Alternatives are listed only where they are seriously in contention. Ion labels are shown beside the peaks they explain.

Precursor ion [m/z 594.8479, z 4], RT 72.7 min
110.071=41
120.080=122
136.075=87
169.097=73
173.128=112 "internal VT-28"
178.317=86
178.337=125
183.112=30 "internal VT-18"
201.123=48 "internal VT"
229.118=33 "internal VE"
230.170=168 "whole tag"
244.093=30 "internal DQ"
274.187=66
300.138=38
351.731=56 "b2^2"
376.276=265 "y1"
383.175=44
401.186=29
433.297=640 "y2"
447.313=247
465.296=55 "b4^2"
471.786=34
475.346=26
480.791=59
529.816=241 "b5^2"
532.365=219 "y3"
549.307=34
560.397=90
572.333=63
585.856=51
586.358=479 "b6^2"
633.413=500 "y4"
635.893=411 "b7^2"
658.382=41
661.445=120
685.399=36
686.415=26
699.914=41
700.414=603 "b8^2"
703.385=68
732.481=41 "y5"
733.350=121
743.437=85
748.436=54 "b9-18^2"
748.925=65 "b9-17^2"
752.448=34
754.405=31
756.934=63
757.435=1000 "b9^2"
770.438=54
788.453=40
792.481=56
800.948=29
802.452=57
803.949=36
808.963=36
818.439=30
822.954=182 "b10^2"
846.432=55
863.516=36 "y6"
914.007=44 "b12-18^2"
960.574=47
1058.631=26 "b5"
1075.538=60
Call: [TMT6plex]-K[TMT6plex]DQVELVENMVTVGK[TMT6plex]
Reliability: confident, 99%
Also possible: nothing close
Modifications: a TMT 6/10/11-plex tag on the N-terminus, a TMT 6/10/11-plex tag on K1 and a TMT 6/10/11-plex tag on K15; Elemental formula: C96[13C]12H185N22[15N]3O31S; Calculated monoisotopic mass: 2375.3703 Da; Error: -3.3 ppm; Cleavages seen: 12 of 14; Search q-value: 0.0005; Protein match: Adenosine 5'-monophosphoramidase HINT3 (HINT3, Q9NQE9); Position in protein: 101-115; Neutral mass: 2375.362 Da; Order taken from the database: K1-D2, Q3-V4

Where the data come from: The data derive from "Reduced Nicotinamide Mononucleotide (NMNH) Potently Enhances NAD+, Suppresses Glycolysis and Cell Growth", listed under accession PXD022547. Organism(s): Homo sapiens. Experimental condition: material: cultured cells. The protein sample was treated with trypsin for digestion. Spectra from Orbitrap Fusion Lumos, fragmentation method HCD.